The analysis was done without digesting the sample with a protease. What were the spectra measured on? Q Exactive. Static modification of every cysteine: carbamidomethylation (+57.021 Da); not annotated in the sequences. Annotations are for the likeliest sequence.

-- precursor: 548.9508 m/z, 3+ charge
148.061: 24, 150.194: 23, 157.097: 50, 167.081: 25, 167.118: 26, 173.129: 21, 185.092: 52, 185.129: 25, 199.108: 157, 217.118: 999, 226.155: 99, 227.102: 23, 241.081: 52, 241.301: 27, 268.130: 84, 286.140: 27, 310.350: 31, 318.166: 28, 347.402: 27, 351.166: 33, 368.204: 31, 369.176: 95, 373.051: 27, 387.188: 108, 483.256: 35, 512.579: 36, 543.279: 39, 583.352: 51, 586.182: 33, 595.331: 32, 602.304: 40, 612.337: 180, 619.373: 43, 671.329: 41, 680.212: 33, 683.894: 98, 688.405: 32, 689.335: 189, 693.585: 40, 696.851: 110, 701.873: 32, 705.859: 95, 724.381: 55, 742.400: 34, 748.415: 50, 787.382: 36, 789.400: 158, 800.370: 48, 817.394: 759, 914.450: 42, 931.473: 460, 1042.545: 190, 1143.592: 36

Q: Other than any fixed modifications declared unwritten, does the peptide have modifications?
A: No reportable modification.

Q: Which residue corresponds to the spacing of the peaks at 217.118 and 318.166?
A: The spacing of 101.048 matches threonine (T), whose residue mass is 101.048.

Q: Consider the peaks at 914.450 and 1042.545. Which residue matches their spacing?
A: The gap amounts to 128.095; the matching residue is lysine (K) at residue mass 128.095.

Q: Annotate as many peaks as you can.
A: 217.118 -> y(2), 318.166 -> y(3), 368.204 -> b(3), 602.304 -> b(5), 689.335 -> b(6), 817.394 -> b(7), 914.450 -> b(8), 1042.545 -> b(9), 199.108 -> y(2)-H2O, 671.329 -> b(6)-H2O, 800.370 -> b(7)-NH3, 705.859 -> b(13)-H2O^2, 789.400 -> a(7), 543.279 -> parent-NH3^3, 157.097 -> PS-CO internal, 167.081 -> PS-H2O internal, 185.092 -> PS internal, 226.155 -> PK internal, 268.130 -> PST-H2O internal, 286.140 -> PST internal, 387.188 -> PSTT internal, 612.337 -> PKPSTT internal

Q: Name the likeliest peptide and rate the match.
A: {"NPRSFSQPKPSTTPT": 0.99}

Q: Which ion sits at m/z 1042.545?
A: The ion b(9) gives the peak at m/z 1042.545; it corresponds to the first 9 residues (NPRSFSQPK), charge 1+.

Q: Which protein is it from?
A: Ataxin-2 (Atxn2, O70305, Mus musculus), residues 893 to 907.

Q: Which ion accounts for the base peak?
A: The ion observed at m/z 217.118 is y(2). It represents the last 2 residues (PT), charge 1+.